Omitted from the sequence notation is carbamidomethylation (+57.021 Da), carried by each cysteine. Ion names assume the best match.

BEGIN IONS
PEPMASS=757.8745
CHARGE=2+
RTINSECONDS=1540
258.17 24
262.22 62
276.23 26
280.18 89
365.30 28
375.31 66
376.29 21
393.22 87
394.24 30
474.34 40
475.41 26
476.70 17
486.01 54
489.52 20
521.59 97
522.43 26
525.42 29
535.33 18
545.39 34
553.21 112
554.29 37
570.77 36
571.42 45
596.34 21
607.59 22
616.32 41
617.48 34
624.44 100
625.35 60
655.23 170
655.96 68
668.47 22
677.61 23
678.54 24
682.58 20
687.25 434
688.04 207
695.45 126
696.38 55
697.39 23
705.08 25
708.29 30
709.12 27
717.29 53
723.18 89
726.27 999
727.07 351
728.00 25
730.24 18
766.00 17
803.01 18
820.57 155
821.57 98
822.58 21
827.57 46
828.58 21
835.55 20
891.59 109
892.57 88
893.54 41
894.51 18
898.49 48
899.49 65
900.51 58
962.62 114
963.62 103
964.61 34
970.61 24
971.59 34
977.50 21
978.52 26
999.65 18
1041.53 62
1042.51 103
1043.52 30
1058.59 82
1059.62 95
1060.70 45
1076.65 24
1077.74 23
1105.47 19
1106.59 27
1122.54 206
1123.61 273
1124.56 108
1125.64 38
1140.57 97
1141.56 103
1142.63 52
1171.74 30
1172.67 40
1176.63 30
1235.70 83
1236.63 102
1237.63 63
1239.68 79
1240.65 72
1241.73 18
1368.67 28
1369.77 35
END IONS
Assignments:
* 276.23 = y2
* 474.34 = y4
* 545.39 = y5
* 820.57 = y8
* 891.59 = y9
* 962.62 = y10
* 1122.54 = y11
* 1235.70 = y12
* 687.25 = y13^2+
* 280.18 = b3
* 393.22 = b4
* 624.44 = b6
* 695.45 = b7
* 899.49 = b9
* 970.61 = b10
* 1041.53 = b11
* 521.59 = b11^2+
* 1140.57 = b12
* 1239.68 = b13
* 1368.67 = b14
* 262.22 = b3-H2O
* 535.33 = b5-H2O
* 365.30 = a4
* 525.42 = a5
* 596.34 = a6
* 394.24 = b4 13C
* 696.38 = b7 13C
* 821.57 = y8 13C
* 1240.65 = b13 13C
Matches:
#1 AAHLCAAGM[+15.9949]AAVVEK (0.99)
PTMs: oxidation on M9
Formula: C63H107N19O20S2
Calculated mass: 1513.7381 Da
Cleavages seen: 12 of 14
From protein: hexokinase (HK3, A0A8V0Y5M6)
Residues: 964-978
Protein's organism: Gallus gallus
Order not shown by the fragments: G8-M9

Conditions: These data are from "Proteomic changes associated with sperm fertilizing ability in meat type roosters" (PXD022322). The sample under study is from Gallus gallus. Conditions of this sample: material: spermatozoa. Digestion was done with trypsin. Spectra from LTQ Orbitrap Velos. Expect fragment mass errors of up to 0.5 m/z.